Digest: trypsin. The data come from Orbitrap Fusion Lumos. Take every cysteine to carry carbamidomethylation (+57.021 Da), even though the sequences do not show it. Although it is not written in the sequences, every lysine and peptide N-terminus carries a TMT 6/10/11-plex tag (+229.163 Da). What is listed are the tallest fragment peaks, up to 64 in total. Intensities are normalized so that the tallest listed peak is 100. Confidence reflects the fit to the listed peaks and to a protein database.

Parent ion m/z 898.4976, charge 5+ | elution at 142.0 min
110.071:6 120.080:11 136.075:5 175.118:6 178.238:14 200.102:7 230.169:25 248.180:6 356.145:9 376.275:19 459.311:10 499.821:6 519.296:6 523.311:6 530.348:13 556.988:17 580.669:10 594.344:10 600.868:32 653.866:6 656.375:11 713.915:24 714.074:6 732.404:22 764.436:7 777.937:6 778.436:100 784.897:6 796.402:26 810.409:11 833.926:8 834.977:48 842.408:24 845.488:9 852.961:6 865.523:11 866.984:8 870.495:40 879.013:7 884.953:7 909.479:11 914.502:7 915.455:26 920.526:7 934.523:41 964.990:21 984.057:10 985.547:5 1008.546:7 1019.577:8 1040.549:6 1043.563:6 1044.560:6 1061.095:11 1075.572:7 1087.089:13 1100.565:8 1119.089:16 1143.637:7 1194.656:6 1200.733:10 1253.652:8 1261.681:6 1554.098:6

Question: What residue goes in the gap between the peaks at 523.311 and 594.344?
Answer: Subtraction gives 71.033, which matches the residue mass of alanine (A) (71.037).

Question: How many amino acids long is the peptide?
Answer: It has 34 residues.

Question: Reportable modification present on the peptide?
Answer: Yes. Modification entry: oxidation on M33.

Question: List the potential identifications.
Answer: QSKPVTTPEEIAQVATISANGDKEIGNIISDAM(ox)K
Confidence in the match: almost certain

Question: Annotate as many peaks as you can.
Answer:
200.102 → internal-AQ
230.169 → tag ion
356.145 → internal-PEE
376.275 → y(1)
459.311 → y(2)-CH4SO
499.821 → b(5)++
523.311 → y(2)
530.348 → y(3)-CH4SO
594.344 → y(3)
600.868 → b(7)++
653.866 → y(10)++
713.915 → b(9)++
732.404 → y(5)-CH4SO
778.436 → b(10)++
796.402 → y(5)
834.977 → b(11)++
845.488 → y(6)-CH4SO
870.495 → b(12)++
909.479 → y(6)
934.523 → b(13)++
984.057 → b(14)++
1019.577 → b(15)++
1061.095 → b(16)-H2O++
1075.572 → y(16)++
1087.089 → y(17)-CH4SO++
1119.089 → y(17)++
1200.733 → b(7)
1261.681 → y(20)++

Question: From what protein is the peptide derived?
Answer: 60 kDa heat shock protein, mitochondrial (A0ABI7YC12), residues 158 to 191.

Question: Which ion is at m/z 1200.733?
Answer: The identity of the m/z 1200.733 peak is b(7): the first 7 residues (QSKPVTT), charge 1+.